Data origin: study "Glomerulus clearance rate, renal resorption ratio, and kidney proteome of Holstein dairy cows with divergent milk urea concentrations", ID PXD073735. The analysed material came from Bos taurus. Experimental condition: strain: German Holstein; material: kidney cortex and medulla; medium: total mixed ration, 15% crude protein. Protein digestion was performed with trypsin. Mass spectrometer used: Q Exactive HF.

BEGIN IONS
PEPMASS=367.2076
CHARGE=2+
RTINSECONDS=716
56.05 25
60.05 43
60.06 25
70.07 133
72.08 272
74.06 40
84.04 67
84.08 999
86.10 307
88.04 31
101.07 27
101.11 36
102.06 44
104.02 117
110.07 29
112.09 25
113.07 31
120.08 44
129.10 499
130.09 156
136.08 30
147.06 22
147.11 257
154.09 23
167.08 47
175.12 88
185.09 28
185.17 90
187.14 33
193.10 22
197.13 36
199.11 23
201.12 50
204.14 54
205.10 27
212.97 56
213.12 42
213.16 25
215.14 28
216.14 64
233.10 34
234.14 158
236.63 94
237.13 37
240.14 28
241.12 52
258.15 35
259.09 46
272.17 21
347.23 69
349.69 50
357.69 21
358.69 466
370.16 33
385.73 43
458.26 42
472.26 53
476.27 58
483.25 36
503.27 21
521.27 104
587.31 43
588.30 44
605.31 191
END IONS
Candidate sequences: {"TGVELSK": "60%"}
Assigned peaks: imm S (60.05); imm V (72.08); a1 (74.06); imm E-H2O (84.04); imm K-NH3 (84.08); imm L/I (86.10); imm K (101.11); imm E (102.06); y1-H2O (129.10); y1-NH3 (130.09); y1 (147.11); y2-H2O (216.14); y2 (234.14); b3-H2O (240.14); b3 (258.15); y3 (347.23); precursor-NH3^2+ (358.69); y4-H2O (458.26); y4 (476.27); b6 (587.31)